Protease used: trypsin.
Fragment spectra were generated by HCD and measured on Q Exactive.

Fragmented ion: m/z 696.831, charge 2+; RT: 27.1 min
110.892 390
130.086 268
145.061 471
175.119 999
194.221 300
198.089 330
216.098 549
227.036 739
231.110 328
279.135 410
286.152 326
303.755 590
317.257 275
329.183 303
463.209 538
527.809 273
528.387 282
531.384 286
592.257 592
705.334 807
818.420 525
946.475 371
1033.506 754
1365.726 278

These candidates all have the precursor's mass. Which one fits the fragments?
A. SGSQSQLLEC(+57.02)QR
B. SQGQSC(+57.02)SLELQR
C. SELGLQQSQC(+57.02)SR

Result: A, SGSQSQLLEC(+57.02)QR.

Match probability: 99%
Labelled peaks: b2+ at 145.061, y1+ at 175.119, internal-SQ-H2O at 198.089, internal-SQ at 216.098, y2-NH3+ at 286.152, internal-SQL at 329.183, y3+ at 463.209, y4+ at 592.257, y5+ at 705.334, y6+ at 818.420, y7+ at 946.475, y8+ at 1033.506